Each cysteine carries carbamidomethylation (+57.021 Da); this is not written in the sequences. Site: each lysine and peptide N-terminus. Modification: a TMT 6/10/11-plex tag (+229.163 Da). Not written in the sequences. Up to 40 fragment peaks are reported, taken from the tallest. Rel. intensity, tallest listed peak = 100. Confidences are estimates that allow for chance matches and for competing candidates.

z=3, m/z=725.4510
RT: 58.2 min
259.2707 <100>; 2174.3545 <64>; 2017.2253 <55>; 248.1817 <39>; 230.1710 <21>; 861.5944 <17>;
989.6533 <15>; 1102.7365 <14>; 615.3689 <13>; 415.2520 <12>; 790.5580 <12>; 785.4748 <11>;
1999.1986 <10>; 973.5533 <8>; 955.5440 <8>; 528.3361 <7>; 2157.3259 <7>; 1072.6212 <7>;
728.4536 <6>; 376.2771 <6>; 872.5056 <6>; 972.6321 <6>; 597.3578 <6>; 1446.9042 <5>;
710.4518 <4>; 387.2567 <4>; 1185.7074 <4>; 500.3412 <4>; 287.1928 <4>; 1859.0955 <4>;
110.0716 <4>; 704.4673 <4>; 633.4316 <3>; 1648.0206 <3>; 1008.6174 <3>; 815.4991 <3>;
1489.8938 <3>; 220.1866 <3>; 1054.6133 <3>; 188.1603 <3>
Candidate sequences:
* GQISLGSTVIQAGKK (secure, 99%)
Modifications: only the fixed ones
Mass error: -4.2 ppm
Intensity explained: 52%
Bonds covered: 13 of 14
Source protein: Energy-coupling factor transporter ATP-binding protein EcfA2 (ecfAB, P70970)
Location: 49-63
Residues whose order the peaks leave open: G13-K14
Marked peaks:
- y1, 376.2771
- y3, 790.5580
- y4, 861.5944
- y5, 989.6533
- y6, 1102.7365
- y10, 1446.9042
- b1, 287.1928
- b2, 415.2520
- b3, 528.3361
- b4, 615.3689
- b5, 728.4536
- b6, 785.4748
- b7, 872.5056
- b8, 973.5533
- b9, 1072.6212
- b10, 1185.7074
- y5-NH3, 972.6321
- y12-NH3^2, 815.4991
- b4-H2O, 597.3578
- b8-H2O, 955.5440
- b9-H2O, 1054.6133
- a2, 387.2567
- a3, 500.3412
- precursor, 2174.3545
- cleaved tag, 230.1710

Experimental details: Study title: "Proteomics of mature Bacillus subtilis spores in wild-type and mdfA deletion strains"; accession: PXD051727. Sampled organism(s): Bacillus subtilis PY79. Recorded for this sample: strain: PY79; material: mature spores; extract: high pH reversed-phase peptide fraction; fraction: 8. Cleaved with trypsin. Data acquired on Orbitrap Fusion.